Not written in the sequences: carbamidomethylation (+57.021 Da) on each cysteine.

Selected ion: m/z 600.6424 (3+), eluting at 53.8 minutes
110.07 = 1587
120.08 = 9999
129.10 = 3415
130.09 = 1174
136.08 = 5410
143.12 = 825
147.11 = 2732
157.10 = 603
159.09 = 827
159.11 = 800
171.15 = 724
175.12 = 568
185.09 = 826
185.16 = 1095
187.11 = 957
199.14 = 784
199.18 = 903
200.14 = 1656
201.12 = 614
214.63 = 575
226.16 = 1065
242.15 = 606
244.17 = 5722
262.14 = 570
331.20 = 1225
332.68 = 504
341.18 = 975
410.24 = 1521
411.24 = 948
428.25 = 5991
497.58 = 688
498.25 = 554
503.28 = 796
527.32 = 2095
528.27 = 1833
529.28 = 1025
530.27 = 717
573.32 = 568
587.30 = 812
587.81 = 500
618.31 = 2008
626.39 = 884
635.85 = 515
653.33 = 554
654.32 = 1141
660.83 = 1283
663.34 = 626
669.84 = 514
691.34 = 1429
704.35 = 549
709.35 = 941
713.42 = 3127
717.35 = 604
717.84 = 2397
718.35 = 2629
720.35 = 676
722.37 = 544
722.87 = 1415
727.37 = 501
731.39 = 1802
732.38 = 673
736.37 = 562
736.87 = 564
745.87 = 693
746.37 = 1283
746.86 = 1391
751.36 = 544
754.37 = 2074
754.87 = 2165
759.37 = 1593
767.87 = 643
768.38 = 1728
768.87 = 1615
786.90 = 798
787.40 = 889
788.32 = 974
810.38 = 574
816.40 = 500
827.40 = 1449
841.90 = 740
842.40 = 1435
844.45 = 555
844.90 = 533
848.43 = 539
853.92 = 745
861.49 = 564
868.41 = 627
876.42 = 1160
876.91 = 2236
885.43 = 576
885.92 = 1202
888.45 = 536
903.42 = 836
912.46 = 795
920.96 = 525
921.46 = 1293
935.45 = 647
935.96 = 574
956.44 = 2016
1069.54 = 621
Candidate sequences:
  NLQRAEDELLDLQDK (0.90)
Modifications: none
Monoisotopic mass: 1798.9061 Da
Mass error: -0.4 ppm
Intensity explained: 17%
Cleavages seen: 9 of 14
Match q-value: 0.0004
From protein: Leucine zipper protein 1 (Luzp1, Q8R4U7)
Position in protein: 36-50
Residues the ladder does not order: N1-L2, R4-D7, L12-Q13
Ions assigned:
| m/z | ion |
|---|---|
| 147.11 | y1 |
| 262.14 | y2 |
| 503.28 | y4 |
| 618.31 | y5 |
| 731.39 | y6 |
| 722.87 | y12^2 |
| 786.90 | y13^2 |
| 827.40 | b7 |
| 956.44 | b8 |
| 1069.54 | b9 |
| 129.10 | y1-18 |
| 130.09 | y1-17 |
| 810.38 | b7-17 |
| 200.14 | a2 |
| 787.40 | y13^2 iso1 |

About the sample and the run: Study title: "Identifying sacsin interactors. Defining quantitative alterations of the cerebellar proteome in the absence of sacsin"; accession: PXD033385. Species in the dataset: Homo sapiens and Mus musculus. Sample conditions: strain: C57BL/6; material: cerebellum; genotype: Sacs knockout; extract: whole tissue lysate (8 M urea); method: Orbitrap Exploris 480. Digestion protease: trypsin. Fragmentation was done with HCD.